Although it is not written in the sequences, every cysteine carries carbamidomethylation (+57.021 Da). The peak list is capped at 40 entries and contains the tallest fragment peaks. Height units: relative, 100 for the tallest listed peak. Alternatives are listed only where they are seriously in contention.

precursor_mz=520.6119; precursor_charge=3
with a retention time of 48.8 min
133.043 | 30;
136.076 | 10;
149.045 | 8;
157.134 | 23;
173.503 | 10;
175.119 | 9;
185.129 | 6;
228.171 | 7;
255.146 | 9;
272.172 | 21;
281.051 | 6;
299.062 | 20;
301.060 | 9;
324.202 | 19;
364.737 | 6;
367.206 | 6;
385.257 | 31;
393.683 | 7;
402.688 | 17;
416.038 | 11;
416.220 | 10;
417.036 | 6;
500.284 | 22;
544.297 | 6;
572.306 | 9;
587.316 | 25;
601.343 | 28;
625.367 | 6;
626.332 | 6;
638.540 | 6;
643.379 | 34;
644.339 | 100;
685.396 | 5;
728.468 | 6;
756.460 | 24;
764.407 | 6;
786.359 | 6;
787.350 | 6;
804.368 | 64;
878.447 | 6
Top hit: VKIASSGLCGSDLPR [almost certain]
Chemical formula: C65H114N20O22S | Precursor error: +0.1 ppm | Backbone bonds with an ion: 9 of 14 | Order not fixed by the main ion series: V1-K2, I3-G7
Matched peaks:
133.043 | 30 <imm C(cam)>;
136.076 | 10 <unknown>;
149.045 | 8 <unknown>;
157.134 | 23 <internal IA-CO>;
173.503 | 10 <unknown>;
175.119 | 9 <y1>;
185.129 | 6 <internal IA>;
228.171 | 7 <b2>;
255.146 | 9 <y2-NH3>;
272.172 | 21 <y2>;
281.051 | 6 <unknown>;
299.062 | 20 <unknown>;
301.060 | 9 <unknown>;
324.202 | 19 <unknown>;
364.737 | 6 <unknown>;
367.206 | 6 <unknown>;
385.257 | 31 <y3>;
393.683 | 7 <y7-H2O^2>;
402.688 | 17 <y7^2>;
416.038 | 11 <unknown>;
416.220 | 10 <unknown>;
417.036 | 6 <unknown>;
500.284 | 22 <y4>;
544.297 | 6 <unknown>;
572.306 | 9 <unknown>;
587.316 | 25 <y5>;
601.343 | 28 <unknown>;
625.367 | 6 <b7-H2O>;
626.332 | 6 <y6-H2O>;
638.540 | 6 <unknown>;
643.379 | 34 <b7>;
644.339 | 100 <y6>;
685.396 | 5 <unknown>;
728.468 | 6 <a8>;
756.460 | 24 <b8>;
764.407 | 6 <unknown>;
786.359 | 6 <y7-H2O>;
787.350 | 6 <unknown>;
804.368 | 64 <y7>;
878.447 | 6 <unknown>

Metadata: Proteolytic enzyme: trypsin. The fragmentation method was HCD.